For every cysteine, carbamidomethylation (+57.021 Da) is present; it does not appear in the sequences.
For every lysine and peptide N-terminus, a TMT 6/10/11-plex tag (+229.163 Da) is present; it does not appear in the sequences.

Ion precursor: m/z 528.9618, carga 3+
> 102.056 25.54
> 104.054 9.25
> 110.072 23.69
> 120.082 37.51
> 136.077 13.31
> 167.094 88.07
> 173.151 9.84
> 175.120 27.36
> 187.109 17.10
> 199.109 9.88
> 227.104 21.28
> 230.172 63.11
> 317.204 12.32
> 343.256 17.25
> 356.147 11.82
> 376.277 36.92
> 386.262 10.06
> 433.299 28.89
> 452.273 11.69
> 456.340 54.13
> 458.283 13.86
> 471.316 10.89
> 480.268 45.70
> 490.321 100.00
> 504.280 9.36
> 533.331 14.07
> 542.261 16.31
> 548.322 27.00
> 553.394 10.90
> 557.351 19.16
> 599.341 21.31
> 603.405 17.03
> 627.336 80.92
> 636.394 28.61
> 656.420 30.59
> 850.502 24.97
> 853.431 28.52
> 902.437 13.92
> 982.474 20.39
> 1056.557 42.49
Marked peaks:
  376.277 y1
  433.299 y2
  490.321 y3
  603.405 y4
  317.204 b1
  480.268 b2
  627.336 b3
  853.431 b5
  982.474 b6
  452.273 a2
  599.341 a3
  199.109 internal-PE-CO
  227.104 internal-PE
  356.147 internal-PEE
  102.056 imm E
  120.082 imm F
  136.077 imm Y
  230.172 cleaved tag
Top hit: SYFPEELGGK
Confidence: secure
Next best: none close
PTMs: only the fixed ones
Formula: C68[13C]8H115N13[15N]2O21
Calculated monoisotopic mass: 1583.8601 Da
Precursor error: +2.2 ppm
Share of listed intensity explained: 53%
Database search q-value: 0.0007
Order not shown by the fragments: P4-E5

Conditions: Sample organism: Cupriavidus necator H16. The study examines how Cupriavidus necator H16 responds to nitrogen limitation, which induces PHA bioplastic production. Cells were grown 48 h in minimal gluconate medium with full or limited ammonium. They were compared by expression proteomics and by TMT-labelled thermal proteome profiling of intact cells across a heat gradient. Proteolysis was carried out with trypsin. Instrument for these spectra: Q Exactive. Note that fragments of known charge are reported as if singly charged.